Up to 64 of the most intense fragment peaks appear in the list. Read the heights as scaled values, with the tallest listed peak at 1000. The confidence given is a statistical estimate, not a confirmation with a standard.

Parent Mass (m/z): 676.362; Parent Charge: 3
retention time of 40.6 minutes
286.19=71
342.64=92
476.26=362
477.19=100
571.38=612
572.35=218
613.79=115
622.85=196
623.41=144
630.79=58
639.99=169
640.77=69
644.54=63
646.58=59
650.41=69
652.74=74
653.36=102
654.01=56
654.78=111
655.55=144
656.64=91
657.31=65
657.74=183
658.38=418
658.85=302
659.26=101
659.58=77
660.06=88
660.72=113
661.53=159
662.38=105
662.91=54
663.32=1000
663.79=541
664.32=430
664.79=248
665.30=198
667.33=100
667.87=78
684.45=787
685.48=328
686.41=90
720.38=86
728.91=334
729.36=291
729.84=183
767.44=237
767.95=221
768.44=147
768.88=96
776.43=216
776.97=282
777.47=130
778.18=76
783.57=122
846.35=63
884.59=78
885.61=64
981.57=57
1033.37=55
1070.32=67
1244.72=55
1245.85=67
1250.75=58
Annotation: y4 = 571.38 | y4++ = 286.19 | y5 +L = 684.45 | y6 +V = 783.57 | y7 +T = 884.59 | y11++ = 663.79 | y13++ +PQ = 776.43 | b5 = 476.26 | b12 = 1244.72 | b12++ = 622.85 | b14++ +VL = 728.91 | y5-NH3 = 667.33 | y13-H2O++ = 767.44 | b12-H2O++ = 613.79 | b5 M+1 = 477.19 | y5 M+1 = 685.48
Peptide candidates:
1. GVDGFPQNLSQTVLPLWR [probable, 90%]
Molecular formula: C93H143N25O26; Theoretical neutral mass: 2026.0636 Da; Explained intensity: 37%; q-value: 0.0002; Protein match: Extracellular solute-binding protein, family 5 (Blon_2012, B7GUD3); Protein positions: 532-549; Observed mass: 2026.064 Da; Order not fixed by the main ion series: G1-F5, P6-Q7, N8-Q11, P15-R18

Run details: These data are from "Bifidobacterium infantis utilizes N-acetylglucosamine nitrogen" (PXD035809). Species in the dataset: Bifidobacterium longum subsp. infantis and Bifidobacterium longum subsp. infantis ATCC 15697 = JCM 1222 = DSM 20088. The sample: strain: ATCC 15697 (UMA 272); material: cells; medium: modified MRS with L-cysteine 0.03% only; time: mid-exponential phase. The digest was prepared with trypsin. The instrument was Orbitrap Fusion. Fragment masses are of low resolution, good to about 0.5 m/z.